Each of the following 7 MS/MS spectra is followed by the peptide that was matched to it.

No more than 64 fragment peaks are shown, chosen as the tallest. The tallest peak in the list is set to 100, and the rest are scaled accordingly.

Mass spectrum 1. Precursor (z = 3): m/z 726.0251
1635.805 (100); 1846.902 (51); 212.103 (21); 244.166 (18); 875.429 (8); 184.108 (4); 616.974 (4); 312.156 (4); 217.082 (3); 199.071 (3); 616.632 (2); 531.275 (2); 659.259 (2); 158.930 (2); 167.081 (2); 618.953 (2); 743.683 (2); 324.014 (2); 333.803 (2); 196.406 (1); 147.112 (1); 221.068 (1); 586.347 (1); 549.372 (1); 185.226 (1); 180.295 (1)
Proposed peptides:
#1 DTIPNPPRPGQQQSEASEPK	0.90
PTMs: none
Calculated monoisotopic mass: 2175.0556 Da
Matched intensity: 89%
Stretches of unproven order: D1-T2, P6-E15, A16-E18
Fragment assignments: 147.112 (y1), 184.108 (internal-PN-CO), 199.071 (b2-H2O), 212.103 (internal-PN), 217.082 (b2), 244.166 (y2), 312.156 (b3-H2O), 531.275 (y5), 875.429 (y16 2+), 1635.805 (y15), 1846.902 (y17)

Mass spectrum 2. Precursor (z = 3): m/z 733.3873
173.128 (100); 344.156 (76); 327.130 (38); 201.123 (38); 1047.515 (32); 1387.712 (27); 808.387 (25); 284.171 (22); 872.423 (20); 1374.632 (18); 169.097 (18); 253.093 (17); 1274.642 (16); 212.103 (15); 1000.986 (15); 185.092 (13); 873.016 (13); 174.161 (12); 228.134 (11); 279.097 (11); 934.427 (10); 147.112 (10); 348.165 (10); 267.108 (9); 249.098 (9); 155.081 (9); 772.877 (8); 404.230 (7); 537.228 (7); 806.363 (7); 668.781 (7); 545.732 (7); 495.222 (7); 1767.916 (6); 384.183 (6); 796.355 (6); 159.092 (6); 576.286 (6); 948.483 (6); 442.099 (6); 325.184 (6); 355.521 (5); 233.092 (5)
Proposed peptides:
#1 TVQTGGPAVLNIIQTEYEHK	0.90
PTMs: none
Calculated monoisotopic mass: 2197.1379 Da
Matched intensity: 60%
Stretches of unproven order: T1-V2, Q3-V9, N11-I12, T15-E16, Y17-E18
Fragment assignments: 147.112 (y1), 155.081 (internal-GP), 169.097 (internal-PA), 173.128 (a2), 201.123 (b2), 212.103 (internal-GGP), 228.134 (internal-VQ), 249.098 (internal-EH-H2O), 267.108 (internal-EH), 284.171 (y2), 344.156 (y5-H2O 2+), 576.286 (y4), 806.363 (y6), 934.427 (y7), 1047.515 (y8), 1274.642 (y10), 1387.712 (y11), 1767.916 (b17-H2O)

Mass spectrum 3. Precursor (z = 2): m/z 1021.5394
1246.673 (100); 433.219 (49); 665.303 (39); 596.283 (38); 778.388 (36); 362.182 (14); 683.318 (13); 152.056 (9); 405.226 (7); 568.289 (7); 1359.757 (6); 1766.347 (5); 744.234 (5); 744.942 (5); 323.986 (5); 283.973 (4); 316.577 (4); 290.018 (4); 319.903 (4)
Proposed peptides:
#1 [Gln->pyro-Glu]-QLHAYSLPFGVSNVAISQK	0.90
PTMs: cyclisation to pyroglutamate on the N-terminus
Calculated monoisotopic mass: 2041.0633 Da
Matched intensity: 87%
Stretches of unproven order: Q1-H3, P8-K19
Fragment assignments: 362.182 (b3), 405.226 (a4), 433.219 (b4), 568.289 (a5), 596.283 (b5), 665.303 (b6-H2O), 683.318 (b6), 778.388 (b7-H2O), 1246.673 (y12), 1359.757 (y13)

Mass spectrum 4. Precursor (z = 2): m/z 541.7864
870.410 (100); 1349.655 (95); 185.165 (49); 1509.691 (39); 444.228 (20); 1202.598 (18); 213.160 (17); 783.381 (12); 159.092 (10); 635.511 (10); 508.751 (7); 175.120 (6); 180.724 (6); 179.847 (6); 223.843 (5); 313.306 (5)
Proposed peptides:
#1 VLSSYNLMR	0.90
PTMs: none
Calculated monoisotopic mass: 1081.5590 Da
Matched intensity: 45%
Stretches of unproven order: V1-L2, S4-M8
Fragment assignments: 175.120 (y1), 185.165 (a2), 213.160 (b2), 783.381 (y6), 870.410 (y7)

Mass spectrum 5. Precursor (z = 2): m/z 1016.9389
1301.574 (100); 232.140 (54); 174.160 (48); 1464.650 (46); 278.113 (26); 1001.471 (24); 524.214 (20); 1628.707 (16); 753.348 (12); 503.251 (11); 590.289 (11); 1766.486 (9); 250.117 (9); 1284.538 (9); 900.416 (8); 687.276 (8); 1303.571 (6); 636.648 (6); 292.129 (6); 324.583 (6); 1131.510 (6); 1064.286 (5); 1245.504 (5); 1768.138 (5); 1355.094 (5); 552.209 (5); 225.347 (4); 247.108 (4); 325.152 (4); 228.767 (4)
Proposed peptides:
#1 AGYNYYGNETFYSGVDGR	0.99
PTMs: none
Calculated monoisotopic mass: 2031.8599 Da
Matched intensity: 66%
Stretches of unproven order: A1-Y3, N4-Y5, G7-E9, G14-D16, G17-R18
Fragment assignments: 232.140 (y2), 250.117 (internal-YN-CO), 278.113 (internal-YN), 292.129 (b3), 503.251 (y5), 552.209 (b5-NH3), 590.289 (y6), 753.348 (y7), 900.416 (y8), 1001.471 (y9), 1284.538 (y12-NH3), 1301.574 (y12), 1464.650 (y13)

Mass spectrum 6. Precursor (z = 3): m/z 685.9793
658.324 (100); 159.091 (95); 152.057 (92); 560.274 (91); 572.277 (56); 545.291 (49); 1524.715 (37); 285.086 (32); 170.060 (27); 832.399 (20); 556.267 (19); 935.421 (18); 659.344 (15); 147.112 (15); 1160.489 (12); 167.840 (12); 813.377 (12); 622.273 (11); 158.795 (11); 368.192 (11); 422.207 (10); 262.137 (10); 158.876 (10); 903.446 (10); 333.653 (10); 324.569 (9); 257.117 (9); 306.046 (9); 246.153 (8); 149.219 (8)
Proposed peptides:
#1 WDETPAHSTGAADATPSVDK	0.90
PTMs: none
Calculated monoisotopic mass: 2054.9181 Da
Matched intensity: 32%
Stretches of unproven order: D2-E3, P5-A11, D13-T15, P16-V18
Fragment assignments: 147.112 (y1), 159.091 (imm(W)), 262.137 (y2), 545.291 (y5), 813.377 (y17 2+), 832.399 (y8), 903.446 (y9), 935.421 (y19 2+), 1524.715 (y16)

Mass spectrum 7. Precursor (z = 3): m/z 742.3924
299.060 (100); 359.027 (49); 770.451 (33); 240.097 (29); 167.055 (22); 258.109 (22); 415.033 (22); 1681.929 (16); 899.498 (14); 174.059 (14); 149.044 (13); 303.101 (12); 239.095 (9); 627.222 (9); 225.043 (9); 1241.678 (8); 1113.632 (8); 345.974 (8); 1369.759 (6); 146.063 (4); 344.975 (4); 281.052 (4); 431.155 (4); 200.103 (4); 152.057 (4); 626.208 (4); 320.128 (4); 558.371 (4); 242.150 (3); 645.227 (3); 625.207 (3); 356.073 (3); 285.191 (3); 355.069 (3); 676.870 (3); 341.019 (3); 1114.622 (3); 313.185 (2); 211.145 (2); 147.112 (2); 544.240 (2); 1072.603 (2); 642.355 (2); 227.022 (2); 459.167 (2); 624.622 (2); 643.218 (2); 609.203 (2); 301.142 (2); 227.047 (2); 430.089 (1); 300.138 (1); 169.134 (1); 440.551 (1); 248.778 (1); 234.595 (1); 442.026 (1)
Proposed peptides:
#1 [Acetyl]-MEQIGAALQQTLEPDAAIRK	0.99
PTMs: acetylation on the N-terminus
Calculated monoisotopic mass: 2224.1522 Da
Matched intensity: 32%
Stretches of unproven order: G5-L8, T11-L12, P14-D15, A16-R19
Fragment assignments: 146.063 (a1), 147.112 (y1), 174.059 (b1), 200.103 (internal-GAA), 242.150 (internal-IGA), 258.109 (internal-DAA), 303.101 (b2), 313.185 (internal-ALQ), 431.155 (b3), 544.240 (b4), 558.371 (y5), 676.870 (y12-NH3 2+), 770.451 (y7), 899.498 (y8), 1113.632 (y10), 1241.678 (y11), 1369.759 (y12), 1681.929 (y16)

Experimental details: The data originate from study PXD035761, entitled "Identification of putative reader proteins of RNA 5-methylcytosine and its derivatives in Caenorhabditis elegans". Species sampled: Caenorhabditis elegans. Proteins were cut into peptides with trypsin. Acquisition instrument: Q Exactive. Fragment m/z values are singly charged equivalents where a charge could be assigned, and as recorded otherwise.